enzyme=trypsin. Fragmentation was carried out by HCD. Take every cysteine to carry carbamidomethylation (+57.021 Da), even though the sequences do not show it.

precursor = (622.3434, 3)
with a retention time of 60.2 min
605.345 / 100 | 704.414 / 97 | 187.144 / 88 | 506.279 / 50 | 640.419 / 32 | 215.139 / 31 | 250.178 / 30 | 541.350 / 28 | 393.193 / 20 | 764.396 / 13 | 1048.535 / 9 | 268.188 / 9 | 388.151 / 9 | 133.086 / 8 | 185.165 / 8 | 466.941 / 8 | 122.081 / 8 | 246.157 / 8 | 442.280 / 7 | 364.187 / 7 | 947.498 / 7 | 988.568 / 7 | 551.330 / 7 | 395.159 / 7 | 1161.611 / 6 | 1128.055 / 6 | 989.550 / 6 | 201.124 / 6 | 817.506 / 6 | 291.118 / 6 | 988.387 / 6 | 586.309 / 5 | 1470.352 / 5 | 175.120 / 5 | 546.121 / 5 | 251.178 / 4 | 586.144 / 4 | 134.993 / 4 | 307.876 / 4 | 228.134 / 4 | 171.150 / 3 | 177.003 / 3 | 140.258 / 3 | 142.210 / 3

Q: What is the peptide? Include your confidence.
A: TISYIADIGNIVVLM[Oxidation]AR, very strong, 99%

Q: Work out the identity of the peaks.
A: y1 175.120, a2 187.144, internal-IS 201.124, b2 215.139, internal-NI 228.134, y2 246.157, internal-ISY 364.187, y3 393.193, y4-CH4SO 442.280, y4 506.279, y5-CH4SO 541.350, y10++ 551.330, y5 605.345, y6-CH4SO 640.419, y6 704.414, b7 764.396, y7 817.506, y9 988.568, b10 1048.535, b11 1161.611